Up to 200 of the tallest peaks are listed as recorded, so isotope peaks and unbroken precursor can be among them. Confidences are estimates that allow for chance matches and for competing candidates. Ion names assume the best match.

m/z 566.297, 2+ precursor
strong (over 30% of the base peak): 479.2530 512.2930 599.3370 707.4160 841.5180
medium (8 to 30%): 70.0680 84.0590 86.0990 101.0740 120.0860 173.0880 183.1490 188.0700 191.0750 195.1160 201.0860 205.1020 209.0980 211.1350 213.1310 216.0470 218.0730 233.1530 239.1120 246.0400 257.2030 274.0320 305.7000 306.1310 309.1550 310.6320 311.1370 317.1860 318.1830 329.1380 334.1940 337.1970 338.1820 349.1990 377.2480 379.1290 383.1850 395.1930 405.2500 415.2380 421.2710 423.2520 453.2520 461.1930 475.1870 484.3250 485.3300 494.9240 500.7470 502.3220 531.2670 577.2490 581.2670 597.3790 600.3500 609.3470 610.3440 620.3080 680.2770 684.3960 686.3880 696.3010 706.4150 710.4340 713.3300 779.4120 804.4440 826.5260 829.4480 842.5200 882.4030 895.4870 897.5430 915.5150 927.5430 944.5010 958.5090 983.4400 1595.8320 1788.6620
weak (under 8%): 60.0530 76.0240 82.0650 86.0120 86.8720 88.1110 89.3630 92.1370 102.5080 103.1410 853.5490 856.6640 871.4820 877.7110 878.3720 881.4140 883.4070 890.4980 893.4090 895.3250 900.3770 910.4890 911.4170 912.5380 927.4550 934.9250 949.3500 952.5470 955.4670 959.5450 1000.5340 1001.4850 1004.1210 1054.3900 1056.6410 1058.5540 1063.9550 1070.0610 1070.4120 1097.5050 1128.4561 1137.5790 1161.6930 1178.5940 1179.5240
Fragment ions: y1 = 205.10; y2 = 318.18; y3 = 415.24; y4 = 512.29; y5 = 609.35; b2 = 201.09; b6 = 620.31; b3-18 = 311.14; b9-17 = 910.49; imm. P = 70.07; imm. L/I = 86.10
Match: AEQPPPPPLW
Match confidence: probable
Modifications: none; Chemical formula: C55H78N12O14; Monoisotopic mass: 1130.5760 Da; Explained intensity: 14%; Backbone bonds with an ion: 6 of 9; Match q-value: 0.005; Protein: Uncharacterized protein C9orf40 (C9orf40, Q8IXQ3); Protein positions: 25-34; Order not shown by the fragments: A1-E2, Q3-P5

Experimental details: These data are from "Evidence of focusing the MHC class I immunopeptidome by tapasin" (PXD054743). Origin (species): Homo sapiens. The peptides went into the measurement without being digested by a protease. Measurements were performed with TripleTOF 5600 as the instrument.